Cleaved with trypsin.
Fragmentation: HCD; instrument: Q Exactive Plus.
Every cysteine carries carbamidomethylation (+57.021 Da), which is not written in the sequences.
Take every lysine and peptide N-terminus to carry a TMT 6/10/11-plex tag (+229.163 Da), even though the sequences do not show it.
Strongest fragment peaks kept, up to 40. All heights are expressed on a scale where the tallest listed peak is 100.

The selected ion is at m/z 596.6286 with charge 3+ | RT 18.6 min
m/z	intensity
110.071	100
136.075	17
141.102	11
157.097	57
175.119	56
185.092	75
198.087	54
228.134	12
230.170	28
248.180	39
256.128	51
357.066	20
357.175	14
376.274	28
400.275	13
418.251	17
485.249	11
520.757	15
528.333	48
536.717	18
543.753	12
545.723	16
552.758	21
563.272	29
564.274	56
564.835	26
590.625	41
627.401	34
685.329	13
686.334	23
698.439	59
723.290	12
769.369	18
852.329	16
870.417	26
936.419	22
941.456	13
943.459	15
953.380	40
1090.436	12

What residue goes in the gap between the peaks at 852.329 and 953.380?
The distance between the peaks is 101.051, which fits the residue mass of threonine (T), 101.048.

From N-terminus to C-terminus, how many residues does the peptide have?
It contains 13 residues.

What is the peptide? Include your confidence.
1. AVQVAHTECN(deam)LCR 95%

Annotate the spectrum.
110.071 (imm(H)); 698.439 (b5+); 175.119 (y1+); 528.333 (b3+); 590.625 (prec-H2O+++); 953.380 (y7+); 627.401 (b4+); 230.170 (tag ion); 536.717 (y8-H2O++); 418.251 (b6++); 852.329 (y6+); 545.723 (y8++); 400.275 (b2+); 1090.436 (y8+); 228.134 (internal-VQ); 723.290 (y5+)

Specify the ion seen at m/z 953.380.
For m/z 953.380, the assignment is y7+: the last 7 residues (TECNLCR), charge 1+.

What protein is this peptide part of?
(Fe-S)-binding protein (DQK91_09065, A0A6P1ZGE9), residues 110 to 122.